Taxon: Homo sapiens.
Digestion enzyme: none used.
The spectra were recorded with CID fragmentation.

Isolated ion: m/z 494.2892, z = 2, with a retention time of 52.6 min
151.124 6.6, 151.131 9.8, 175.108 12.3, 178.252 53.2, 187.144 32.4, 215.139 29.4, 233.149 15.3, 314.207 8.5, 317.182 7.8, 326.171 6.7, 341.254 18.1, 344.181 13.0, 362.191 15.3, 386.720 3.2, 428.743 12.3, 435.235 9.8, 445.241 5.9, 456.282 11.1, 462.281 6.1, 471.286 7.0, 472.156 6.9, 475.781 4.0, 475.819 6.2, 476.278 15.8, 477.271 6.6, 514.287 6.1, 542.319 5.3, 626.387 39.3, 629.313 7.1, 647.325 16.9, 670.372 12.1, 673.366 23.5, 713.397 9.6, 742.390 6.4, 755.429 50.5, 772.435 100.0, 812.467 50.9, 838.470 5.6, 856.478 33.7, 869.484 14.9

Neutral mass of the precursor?
From (m/z − 1.00728) × 2 we get 986.564 Da.

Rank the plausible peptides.
1) KVIDGLETL | 99%

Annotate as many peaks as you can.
[(215.139, "y2-H2O"), (233.149, "y2"), (341.254, "b3"), (344.181, "y3-H2O"), (362.191, "y3"), (428.743, "b8^2+"), (456.282, "b4"), (514.287, "y5-H2O"), (626.387, "b6"), (629.313, "y6-H2O"), (647.325, "y6"), (755.429, "b7"), (838.470, "b8-H2O"), (856.478, "b8")]
Apparently also in the isolation window: TLVYHVVGV (2+), giving y2 175.108, b3 314.207, b4 477.271, y6 673.366, b6 713.397, y7 772.435, b7 812.467, b8 869.484